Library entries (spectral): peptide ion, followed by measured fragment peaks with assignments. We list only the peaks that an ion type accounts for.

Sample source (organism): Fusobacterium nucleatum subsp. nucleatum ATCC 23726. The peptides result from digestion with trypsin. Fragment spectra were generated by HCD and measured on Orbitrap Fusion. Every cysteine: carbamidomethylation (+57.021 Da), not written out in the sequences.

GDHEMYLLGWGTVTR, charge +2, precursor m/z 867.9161
175.12,32(y(1)) 199.18,29(internal LL-CO)
201.12,25(internal TV) 227.18,33(internal LL)
267.11,22(internal HE) 292.10,54(b(3)-H2O)
310.12,82(b(3)) 411.16,26(a(4))
421.15,19(b(4)-H2O) 439.16,93(b(4))
533.31,24(y(5)) 570.20,41(b(5))
719.39,22(y(6)) 733.26,36(b(6))
776.41,100(y(7)) 846.35,20(b(7))
889.49,83(y(8)) 1002.58,73(y(9))
1165.64,82(y(10)) 1296.68,87(y(11))
1425.72,46(y(12))
Certainty: 0.99

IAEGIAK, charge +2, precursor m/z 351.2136
84.08,7(immonium K-NH3) 86.10,100(immonium L/I)
102.06,2(immonium E) 129.10,16(y(1)-H2O)
130.09,8(y(1)-NH3) 143.12,14(internal GI-CO)
147.11,16(y(1)) 157.13,11(a(2))
169.06,1(internal EG-H2O) 171.11,3(internal GI)
173.09,4(internal AE-CO) 185.13,4(b(2))
187.07,5(internal EG) 200.14,4(y(2)-H2O)
201.09,11(internal AE) 201.12,2(y(2)-NH3)
218.15,22(y(2)) 242.15,2(internal GIA)
258.11,20(internal AEG) 282.15,3(internal EGI-H2O)
300.16,3(internal EGI) 331.23,2(y(3))
343.20,7(a(4)) 371.19,2(b(4))
388.26,5(y(4)) 517.30,2(y(5))
588.34,4(y(6))
Certainty: 0.99

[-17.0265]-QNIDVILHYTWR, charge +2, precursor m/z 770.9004
136.08,13(immonium Y) 175.12,23(y(1))
201.12,27(internal ID-CO) 229.12,17(internal ID)
311.17,30(a(3)) 339.17,44(b(3))
454.19,100(b(4)) 462.25,18(y(3))
525.27,15(a(5)) 553.26,26(b(5))
625.31,40(y(4)) 762.37,63(y(5))
875.45,77(y(6)) 916.49,35(b(8))
988.54,53(y(7)) 1087.61,16(y(8))
1202.63,18(y(9))
Certainty: 0.99